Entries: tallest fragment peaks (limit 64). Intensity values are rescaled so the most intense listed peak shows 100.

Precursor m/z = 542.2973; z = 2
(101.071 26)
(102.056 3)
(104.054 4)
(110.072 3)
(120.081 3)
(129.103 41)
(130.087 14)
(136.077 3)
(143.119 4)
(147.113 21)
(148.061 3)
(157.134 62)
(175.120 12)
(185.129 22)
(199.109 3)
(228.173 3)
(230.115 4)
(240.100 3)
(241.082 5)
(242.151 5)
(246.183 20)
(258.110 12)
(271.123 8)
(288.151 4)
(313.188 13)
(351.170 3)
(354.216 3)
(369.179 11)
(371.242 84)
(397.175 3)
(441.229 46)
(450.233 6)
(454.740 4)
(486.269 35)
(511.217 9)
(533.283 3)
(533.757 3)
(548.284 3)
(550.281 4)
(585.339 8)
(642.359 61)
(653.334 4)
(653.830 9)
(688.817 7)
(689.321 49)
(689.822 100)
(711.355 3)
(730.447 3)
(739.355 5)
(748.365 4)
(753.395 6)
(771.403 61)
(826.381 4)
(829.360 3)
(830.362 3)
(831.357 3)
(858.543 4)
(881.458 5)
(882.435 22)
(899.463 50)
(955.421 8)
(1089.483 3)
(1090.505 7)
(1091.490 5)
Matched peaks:
- y1 +R, 175.120
- y3 +PV, 371.242
- y4 +D, 486.269
- y5 +V, 585.339
- y6 +G, 642.359
- y7 +E, 771.403
- y8 +Q, 899.463
- y8++, 450.233
- b2 +AI, 185.129
- b3 +Q, 313.188
- y3-NH3, 354.216
- y7-H2O, 753.395
- y8-H2O, 881.458
- y8-NH3, 882.435
- y8-H2O++, 441.229
- a2, 157.134
- internal QE-CO, 230.115
- internal QE-H2O, 240.100
- internal IQ, 242.151
- internal QE, 258.110
- internal GVDP, 369.179
- immonium Q, 101.071
- immonium E, 102.056
Proposed peptides:
  AIQEGVDPVR (very strong)
Molecular formula: C46H78N14O16
Monoisotopic mass: 1082.5720 Da
Backbone bonds with an ion: 7 of 9
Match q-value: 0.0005
Protein: Adenine deaminase (ade, A0A1M6IH43)
Measured neutral mass: 1082.580 Da

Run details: Organism(s): Desulfofundulus sp. TPOSR. Recorded for this sample: strain: TPOSR (DSM 110707); genome: GCF_011393055.1; material: cells; time: mid-exponential phase. Proteolysis was carried out with trypsin. Peptides were fragmented with HCD and the spectra were recorded on Orbitrap Exploris 480.